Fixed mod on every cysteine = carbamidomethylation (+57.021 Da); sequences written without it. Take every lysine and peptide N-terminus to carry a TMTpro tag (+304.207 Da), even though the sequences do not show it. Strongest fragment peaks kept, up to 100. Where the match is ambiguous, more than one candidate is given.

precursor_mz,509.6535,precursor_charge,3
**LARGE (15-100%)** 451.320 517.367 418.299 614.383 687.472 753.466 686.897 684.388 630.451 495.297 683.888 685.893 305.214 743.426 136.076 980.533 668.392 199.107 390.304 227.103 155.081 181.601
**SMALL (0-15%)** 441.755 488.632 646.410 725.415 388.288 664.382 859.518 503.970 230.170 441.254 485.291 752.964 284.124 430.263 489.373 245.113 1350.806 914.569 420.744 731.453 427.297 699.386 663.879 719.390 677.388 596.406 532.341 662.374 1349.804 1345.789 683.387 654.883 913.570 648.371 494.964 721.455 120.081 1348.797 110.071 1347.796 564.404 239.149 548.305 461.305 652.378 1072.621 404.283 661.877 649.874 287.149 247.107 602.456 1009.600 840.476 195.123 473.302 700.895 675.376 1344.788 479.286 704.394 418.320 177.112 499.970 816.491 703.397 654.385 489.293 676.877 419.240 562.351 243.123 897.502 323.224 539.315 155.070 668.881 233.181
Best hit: LVLGPEYK, secure
Chemical formula: C60[13C]14H121N11[15N]4O18
Precursor mass error: +1.4 ppm
Bonds covered: 7 of 7
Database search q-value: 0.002
Species: Mus musculus
Measured neutral mass: 1525.939 Da
Peptide ends: one end was not made by the enzyme
Residues the ladder does not order: none
Explained peaks: y_1 = 451.32, b_2 = 517.37, b_1 = 418.30, y_2 = 614.38, b_4 = 687.47, b_3 = 630.45, whole tag = 305.21, y_3 = 743.43, Y immonium = 136.08, PE-CO internal = 199.11, a_1 = 390.30, PE internal = 227.10, GP internal = 155.08, y_3-H2O = 725.42, GPE internal = 284.12, a_2 = 489.37, y_4++ = 420.74, b_6 = 913.57, a_3 = 602.46, y_4 = 840.48, y_5 = 897.50

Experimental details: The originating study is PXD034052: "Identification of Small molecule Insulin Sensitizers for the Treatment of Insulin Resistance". The sample was sourced from Mus musculus. The sample: multiplex: pooled TMTpro-16plex channels of mixed experimental conditions. Proteolysis was carried out with trypsin. MS2 spectra: HCD, acquired on Orbitrap Eclipse.